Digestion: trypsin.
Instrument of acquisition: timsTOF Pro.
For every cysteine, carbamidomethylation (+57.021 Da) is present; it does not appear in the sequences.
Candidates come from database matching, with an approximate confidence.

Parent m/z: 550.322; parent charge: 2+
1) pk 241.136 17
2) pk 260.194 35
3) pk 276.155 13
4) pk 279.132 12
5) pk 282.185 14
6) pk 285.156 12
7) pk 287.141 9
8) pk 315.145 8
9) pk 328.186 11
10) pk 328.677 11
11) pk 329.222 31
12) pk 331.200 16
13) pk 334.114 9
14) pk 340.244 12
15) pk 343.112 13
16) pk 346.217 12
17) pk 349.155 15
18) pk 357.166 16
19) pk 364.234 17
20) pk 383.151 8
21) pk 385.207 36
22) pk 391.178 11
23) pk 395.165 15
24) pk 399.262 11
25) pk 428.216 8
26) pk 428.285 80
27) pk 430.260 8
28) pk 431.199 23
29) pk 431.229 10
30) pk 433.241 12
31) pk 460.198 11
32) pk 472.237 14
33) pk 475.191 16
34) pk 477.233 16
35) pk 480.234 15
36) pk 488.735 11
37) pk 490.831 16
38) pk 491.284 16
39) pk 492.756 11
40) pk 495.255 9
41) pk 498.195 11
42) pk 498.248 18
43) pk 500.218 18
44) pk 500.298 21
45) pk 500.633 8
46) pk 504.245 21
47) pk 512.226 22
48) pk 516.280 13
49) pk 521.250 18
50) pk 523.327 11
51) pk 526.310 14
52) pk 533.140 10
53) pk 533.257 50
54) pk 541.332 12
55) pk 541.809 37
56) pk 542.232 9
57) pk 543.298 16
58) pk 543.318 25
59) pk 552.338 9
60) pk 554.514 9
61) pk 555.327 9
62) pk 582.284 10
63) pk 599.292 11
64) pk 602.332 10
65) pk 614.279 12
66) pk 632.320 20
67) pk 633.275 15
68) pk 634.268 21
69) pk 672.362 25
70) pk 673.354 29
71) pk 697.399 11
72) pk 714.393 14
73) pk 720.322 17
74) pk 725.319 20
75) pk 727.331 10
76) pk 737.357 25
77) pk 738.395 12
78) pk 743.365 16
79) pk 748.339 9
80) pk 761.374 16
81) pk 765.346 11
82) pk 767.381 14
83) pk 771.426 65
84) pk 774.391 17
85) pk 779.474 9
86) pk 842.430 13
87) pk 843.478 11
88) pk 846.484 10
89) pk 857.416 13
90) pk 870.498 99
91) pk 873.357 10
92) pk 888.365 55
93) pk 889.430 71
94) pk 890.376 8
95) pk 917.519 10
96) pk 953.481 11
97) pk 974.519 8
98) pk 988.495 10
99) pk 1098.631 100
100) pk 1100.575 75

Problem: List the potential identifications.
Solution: {"TKVEVDPALK": "high, 99%"}

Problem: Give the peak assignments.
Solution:
* 260.194 = y2
* 328.186 = int. VEV
* 329.222 = b3
* 385.207 = b7++
* 428.285 = y4
* 491.284 = y9-NH3++
* 541.809 = parent-NH3++
* 543.318 = y5
* 672.362 = b6
* 771.426 = y7
* 870.498 = y8

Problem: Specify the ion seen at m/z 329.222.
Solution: m/z 329.222 corresponds to b3, i.e. the first 3 residues (TKV), charge 1+.

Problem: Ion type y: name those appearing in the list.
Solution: y2, y4, y5, y7 and y8.